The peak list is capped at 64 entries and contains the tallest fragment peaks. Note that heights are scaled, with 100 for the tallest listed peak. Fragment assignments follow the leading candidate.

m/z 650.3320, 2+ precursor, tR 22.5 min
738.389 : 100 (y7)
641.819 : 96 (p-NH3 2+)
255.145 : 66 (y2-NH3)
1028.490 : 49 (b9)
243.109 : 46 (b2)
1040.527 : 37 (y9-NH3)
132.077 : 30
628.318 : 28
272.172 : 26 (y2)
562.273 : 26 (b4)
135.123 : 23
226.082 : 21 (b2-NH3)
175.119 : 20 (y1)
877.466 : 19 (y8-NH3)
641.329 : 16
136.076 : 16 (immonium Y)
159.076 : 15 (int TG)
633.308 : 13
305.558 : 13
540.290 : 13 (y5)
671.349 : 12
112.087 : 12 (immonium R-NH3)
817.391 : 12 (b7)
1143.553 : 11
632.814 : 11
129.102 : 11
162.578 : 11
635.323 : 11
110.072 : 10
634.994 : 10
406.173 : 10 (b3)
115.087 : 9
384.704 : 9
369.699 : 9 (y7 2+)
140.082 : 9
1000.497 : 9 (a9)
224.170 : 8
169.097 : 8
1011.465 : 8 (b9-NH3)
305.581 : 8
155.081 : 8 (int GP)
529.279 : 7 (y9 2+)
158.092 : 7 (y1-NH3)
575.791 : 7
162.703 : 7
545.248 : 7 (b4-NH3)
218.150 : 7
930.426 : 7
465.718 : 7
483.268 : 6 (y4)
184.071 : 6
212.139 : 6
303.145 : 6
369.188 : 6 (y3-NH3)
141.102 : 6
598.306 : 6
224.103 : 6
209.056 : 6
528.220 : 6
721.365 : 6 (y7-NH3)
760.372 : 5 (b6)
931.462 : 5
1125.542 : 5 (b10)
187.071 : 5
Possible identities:
1. NQYRPTGPNPR (confident)
PTMs: none | Error: +1.1 ppm | Intensity explained: 65% | Backbone bonds with an ion: 7 of 10 | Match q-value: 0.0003 | Source protein: Myeloperoxidase (Mpo, P11247) | Position in protein: 488-498 | Organism: Mus musculus | Neutral mass: 1298.649 Da | Cleavage: one end was not made by the enzyme

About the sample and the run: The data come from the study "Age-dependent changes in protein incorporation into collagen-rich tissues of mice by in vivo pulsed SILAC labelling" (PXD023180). The sample material stems from Mus musculus. Recorded for this sample: treatment: pulsed SILAC heavy lysine diet. Enzyme: trypsin. Fragmentation by HCD.